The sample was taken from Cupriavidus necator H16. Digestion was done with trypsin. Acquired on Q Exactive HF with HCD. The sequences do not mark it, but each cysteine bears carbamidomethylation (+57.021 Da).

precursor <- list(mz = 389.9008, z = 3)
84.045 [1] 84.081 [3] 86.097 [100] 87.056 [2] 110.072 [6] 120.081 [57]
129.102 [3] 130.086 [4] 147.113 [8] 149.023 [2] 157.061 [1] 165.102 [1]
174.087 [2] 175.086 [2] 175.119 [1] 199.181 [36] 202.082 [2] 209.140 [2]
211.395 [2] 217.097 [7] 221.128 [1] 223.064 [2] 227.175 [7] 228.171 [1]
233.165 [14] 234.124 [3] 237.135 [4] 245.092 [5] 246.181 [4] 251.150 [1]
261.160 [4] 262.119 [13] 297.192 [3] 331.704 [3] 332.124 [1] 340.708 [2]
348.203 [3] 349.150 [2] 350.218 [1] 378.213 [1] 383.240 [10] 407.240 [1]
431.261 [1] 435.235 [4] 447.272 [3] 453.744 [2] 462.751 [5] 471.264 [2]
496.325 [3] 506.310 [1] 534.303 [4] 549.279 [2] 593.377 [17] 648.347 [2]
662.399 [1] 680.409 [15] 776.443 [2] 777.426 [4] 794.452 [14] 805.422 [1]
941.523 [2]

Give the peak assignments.
L/I immonium at 86.10, F immonium at 120.08, a2 at 199.18, y5 at 593.38, y6 at 680.41, y7 at 794.45, internal-LF-CO at 233.17, internal-FN at 262.12, y3 at 383.24, y1 at 147.11, b2 at 227.18, H immonium at 110.07, y8-NH3++ at 462.75, internal-HV at 237.14, internal-LF at 261.16, y2 at 246.18, y7-NH3 at 777.43, internal-SPLH at 435.24, y1-NH3 at 130.09, y1-H2O at 129.10, y5++ at 297.19, y4 at 496.33, internal-PLH at 348.20, K-NH3 immonium at 84.08, internal-PLHV at 447.27, internal-FN-CO at 234.12, y6-H2O++ at 331.70, internal-NS at 202.08, internal-FNS at 349.15, y6++ at 340.71, internal-NS-CO at 174.09, N immonium at 87.06, y8++ at 471.26, y8 at 941.52, internal-HV-CO at 209.14, y7-H2O at 776.44, y6-H2O at 662.40, internal-LH at 251.15, internal-LHV at 350.22, y2-H2O at 228.17

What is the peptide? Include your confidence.
LLFNSPLHVK
How sure: 0.99